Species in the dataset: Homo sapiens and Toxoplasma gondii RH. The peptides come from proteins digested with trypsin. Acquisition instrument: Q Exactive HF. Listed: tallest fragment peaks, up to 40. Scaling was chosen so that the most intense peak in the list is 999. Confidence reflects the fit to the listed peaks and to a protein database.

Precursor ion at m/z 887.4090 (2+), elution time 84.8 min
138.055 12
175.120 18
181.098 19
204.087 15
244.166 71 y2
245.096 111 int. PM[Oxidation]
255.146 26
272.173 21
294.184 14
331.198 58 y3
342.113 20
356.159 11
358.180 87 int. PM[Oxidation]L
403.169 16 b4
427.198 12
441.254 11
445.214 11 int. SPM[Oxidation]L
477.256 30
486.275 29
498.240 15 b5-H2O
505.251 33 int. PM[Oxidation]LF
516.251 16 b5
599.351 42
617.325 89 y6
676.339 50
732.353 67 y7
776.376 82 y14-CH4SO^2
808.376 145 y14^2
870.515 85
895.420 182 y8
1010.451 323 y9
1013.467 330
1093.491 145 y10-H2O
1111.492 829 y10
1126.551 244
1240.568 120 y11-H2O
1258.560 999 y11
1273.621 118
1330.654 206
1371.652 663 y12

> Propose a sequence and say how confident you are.
1. ASPM[Oxidation]LFTDYDNTASPK: 98%